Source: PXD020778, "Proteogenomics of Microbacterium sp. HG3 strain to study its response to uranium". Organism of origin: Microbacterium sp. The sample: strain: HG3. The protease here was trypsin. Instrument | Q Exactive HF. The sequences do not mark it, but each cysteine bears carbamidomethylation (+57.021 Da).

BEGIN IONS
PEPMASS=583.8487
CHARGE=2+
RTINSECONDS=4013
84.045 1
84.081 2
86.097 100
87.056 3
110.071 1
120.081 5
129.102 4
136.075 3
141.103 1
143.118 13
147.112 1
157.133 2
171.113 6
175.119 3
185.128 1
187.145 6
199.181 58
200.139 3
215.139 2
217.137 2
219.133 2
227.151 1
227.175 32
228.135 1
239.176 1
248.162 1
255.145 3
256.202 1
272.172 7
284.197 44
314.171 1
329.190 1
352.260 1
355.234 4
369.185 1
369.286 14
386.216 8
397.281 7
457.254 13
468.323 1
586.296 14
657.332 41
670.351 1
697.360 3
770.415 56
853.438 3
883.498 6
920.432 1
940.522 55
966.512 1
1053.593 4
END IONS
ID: LLGILAEAGGPR 0.50; else LLGLLAEAGGPR 0.50
I/L variants: identical fragment masses.
Observed mass: 1165.683 Da
Peaks accounted for, assuming the first: 84.045: immonium E-H2O, 86.097: immonium L/I, 143.118: LG-CO internal, 157.133: LA-CO internal, 171.113: LG internal, 175.119: y1, 185.128: LA internal, 199.181: a2, 227.175: b2, 255.145: y2-NH3, 256.202: a3, 272.172: y2, 284.197: b3, 314.171: LAE internal, 329.190: y3, 355.234: GILA internal, 369.185: y4-NH3, 369.286: a4, 386.216: y4, 397.281: b4, 457.254: y5, 586.296: y6, 657.332: y7, 770.415: y8, 883.498: y9, 940.522: y10